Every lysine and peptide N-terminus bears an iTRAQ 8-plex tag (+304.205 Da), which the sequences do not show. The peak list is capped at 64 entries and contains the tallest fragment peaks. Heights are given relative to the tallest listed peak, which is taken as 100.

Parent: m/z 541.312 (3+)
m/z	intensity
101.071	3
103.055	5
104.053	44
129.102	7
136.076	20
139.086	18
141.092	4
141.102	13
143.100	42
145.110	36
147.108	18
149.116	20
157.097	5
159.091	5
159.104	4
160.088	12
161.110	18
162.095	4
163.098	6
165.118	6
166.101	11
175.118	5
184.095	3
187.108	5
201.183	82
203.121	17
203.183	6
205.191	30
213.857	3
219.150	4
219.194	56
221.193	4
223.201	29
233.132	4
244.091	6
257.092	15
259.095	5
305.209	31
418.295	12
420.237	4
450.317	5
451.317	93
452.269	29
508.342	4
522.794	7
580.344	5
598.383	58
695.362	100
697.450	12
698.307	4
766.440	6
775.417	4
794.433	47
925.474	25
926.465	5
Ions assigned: y1 451.317, y2 598.383, y3 697.450, b2 580.344, b3 695.362, b4 794.433, b5 925.474, a4 766.440, imm. Q 101.071, imm. M 104.053, intact tag 305.209
Sequence: FQDVMVFK
Confidence: confident
Not ruled out: -
Chemical formula: C62[13C]14H120N16[15N]2O18S
Share of listed intensity explained: 41%
Observed mass: 1620.914 Da
Stretches of unproven order: F1-Q2

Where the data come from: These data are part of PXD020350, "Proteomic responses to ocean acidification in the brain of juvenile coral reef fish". Species sampled: Acanthochromis polyacanthus. Conditions of this sample: material: whole brain; time: juvenile, 5 weeks old; extract: protein, tryptic peptides, SCX fractionated; mixed channels: control and elevated CO2 (short-term, long-term, inter-generational) for sensitive and tolerant parental phenotypes. Enzymatic digestion was performed using trypsin. The measurements were made on Q Exactive HF.